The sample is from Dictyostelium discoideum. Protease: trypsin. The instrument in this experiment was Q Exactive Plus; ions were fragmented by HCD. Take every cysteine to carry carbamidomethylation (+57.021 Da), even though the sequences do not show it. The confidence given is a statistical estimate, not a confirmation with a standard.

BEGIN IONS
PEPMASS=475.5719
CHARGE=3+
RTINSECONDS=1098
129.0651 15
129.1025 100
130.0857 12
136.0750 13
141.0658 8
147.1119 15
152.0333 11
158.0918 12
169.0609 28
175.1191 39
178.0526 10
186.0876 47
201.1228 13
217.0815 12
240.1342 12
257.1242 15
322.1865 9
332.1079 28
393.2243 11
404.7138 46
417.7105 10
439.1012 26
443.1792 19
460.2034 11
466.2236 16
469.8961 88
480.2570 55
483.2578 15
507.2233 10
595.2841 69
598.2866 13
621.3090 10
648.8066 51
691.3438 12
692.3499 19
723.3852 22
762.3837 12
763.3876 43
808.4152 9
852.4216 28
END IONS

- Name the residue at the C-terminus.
  Arginine, i.e. R.

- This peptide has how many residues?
  Residue count: 12.

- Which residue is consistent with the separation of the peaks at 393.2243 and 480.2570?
  Observed 87.0327, residue mass 87.0320, matched to serine (S).

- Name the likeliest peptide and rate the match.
  KTDDIEKDSAFR (prob. 99%)

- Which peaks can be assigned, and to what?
  y1-NH3 = 158.0918 | y1 = 175.1191 | int(TD) = 217.0815 | y2 = 322.1865 | int(TDD) = 332.1079 | y3 = 393.2243 | y7-H2O(2+) = 417.7105 | b4-NH3 = 443.1792 | b4 = 460.2034 | parent-NH3(3+) = 469.8961 | y4 = 480.2570 | y8(2+) = 483.2578 | y5 = 595.2841 | y10(2+) = 598.2866 | y11(2+) = 648.8066 | y6 = 723.3852 | y7 = 852.4216

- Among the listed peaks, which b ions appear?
  b4.

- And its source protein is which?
  Transportin (tnpo, Q55CQ7), residues 840 to 851.

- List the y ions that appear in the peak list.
  y1, y2, y3, y4, y5, y6, y7, y8, y10 and y11.